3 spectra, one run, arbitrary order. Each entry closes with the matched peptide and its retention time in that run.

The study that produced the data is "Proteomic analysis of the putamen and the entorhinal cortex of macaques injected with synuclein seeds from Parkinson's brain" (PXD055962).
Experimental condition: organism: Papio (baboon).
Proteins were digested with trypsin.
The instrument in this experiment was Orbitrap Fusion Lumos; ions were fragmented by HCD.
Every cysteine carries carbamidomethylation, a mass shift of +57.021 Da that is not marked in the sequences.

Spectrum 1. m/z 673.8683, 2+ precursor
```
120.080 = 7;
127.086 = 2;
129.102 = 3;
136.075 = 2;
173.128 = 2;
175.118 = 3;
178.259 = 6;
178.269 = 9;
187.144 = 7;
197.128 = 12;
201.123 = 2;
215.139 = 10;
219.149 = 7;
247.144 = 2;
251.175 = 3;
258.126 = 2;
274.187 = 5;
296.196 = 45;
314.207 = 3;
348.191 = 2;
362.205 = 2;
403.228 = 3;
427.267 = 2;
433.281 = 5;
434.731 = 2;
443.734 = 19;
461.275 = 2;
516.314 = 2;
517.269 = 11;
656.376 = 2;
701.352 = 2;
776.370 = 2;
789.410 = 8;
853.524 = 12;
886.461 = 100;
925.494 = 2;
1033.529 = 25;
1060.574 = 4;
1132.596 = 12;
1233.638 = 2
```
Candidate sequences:
1) LTVFPDGTLEVR: 99%
Matched peaks:
| m/z | ion |
|---|---|
| 886.461 | y8 |
| 296.196 | b3-H2O |
| 1033.529 | y9 |
| 443.734 | y8 2+ |
| 1132.596 | y10 |
| 197.128 | b2-H2O |
| 517.269 | y9 2+ |
| 215.139 | b2 |
| 789.410 | y7 |
| 219.149 | internal-VF-CO |
| 187.144 | a2 |
| 120.080 | Imm-F |
| 274.187 | y2 |
| 433.281 | a4 |
| 175.118 | y1 |
| 314.207 | b3 |
| 403.228 | y3 |
| 516.314 | y4 |
| 173.128 | internal-TV-CO |
| 348.191 | internal-TVF |
| 461.275 | b4 |
| 201.123 | internal-TV |
| 656.376 | y6-H2O |
| 1233.638 | y11 |
| 247.144 | internal-VF |
| 434.731 | y8-H2O 2+ |
tR = 62.9 min

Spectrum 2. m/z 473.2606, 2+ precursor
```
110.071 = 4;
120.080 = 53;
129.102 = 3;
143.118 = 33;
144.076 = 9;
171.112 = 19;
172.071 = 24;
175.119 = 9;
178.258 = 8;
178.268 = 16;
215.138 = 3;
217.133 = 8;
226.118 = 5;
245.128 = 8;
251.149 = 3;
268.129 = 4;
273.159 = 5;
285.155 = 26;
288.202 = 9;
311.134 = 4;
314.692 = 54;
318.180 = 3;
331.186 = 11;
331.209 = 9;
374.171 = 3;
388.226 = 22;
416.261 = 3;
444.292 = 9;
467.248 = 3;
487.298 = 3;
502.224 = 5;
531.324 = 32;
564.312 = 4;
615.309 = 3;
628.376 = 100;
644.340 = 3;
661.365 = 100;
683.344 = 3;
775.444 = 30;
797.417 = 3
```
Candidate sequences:
1) NGIPFELR: 98%
Matched peaks:
| m/z | ion |
|---|---|
| 661.365 | y5 |
| 120.080 | Imm-F |
| 285.155 | b3 |
| 172.071 | b2 |
| 331.186 | y5 2+ |
| 288.202 | y2 |
| 175.119 | y1 |
| 144.076 | a2 |
| 268.129 | b3-NH3 |
| 564.312 | y4 |
| 644.340 | y5-NH3 |
| 374.171 | internal-PFE |
tR = 51.8 min

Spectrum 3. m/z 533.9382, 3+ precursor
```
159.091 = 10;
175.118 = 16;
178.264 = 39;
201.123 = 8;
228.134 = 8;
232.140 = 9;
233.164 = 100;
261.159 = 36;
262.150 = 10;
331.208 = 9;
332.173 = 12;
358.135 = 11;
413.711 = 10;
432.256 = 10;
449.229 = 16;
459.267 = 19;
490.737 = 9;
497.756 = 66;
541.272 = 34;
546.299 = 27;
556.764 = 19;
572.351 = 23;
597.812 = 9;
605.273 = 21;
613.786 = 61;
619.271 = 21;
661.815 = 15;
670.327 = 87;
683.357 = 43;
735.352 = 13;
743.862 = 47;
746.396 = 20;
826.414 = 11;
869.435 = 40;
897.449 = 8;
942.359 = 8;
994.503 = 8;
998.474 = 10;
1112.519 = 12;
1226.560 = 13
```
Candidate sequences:
1) IFINNEWHNAVSR: 99%
Matched peaks:
| m/z | ion |
|---|---|
| 233.164 | a2 |
| 670.327 | y11 2+ |
| 613.786 | y10 2+ |
| 743.862 | y12 2+ |
| 683.357 | y6 |
| 869.435 | y7 |
| 261.159 | b2 |
| 546.299 | y5 |
| 605.273 | y10-NH3 2+ |
| 556.764 | y9 2+ |
| 175.118 | y1 |
| 661.815 | y11-NH3 2+ |
| 735.352 | y12-NH3 2+ |
| 1226.560 | y10 |
| 1112.519 | y9 |
| 358.135 | internal-NNE |
| 432.256 | y4 |
| 998.474 | y8 |
| 262.150 | y2 |
| 159.091 | Imm-W |
| 490.737 | y8-H2O 2+ |
| 228.134 | internal-IN |
tR = 44.3 min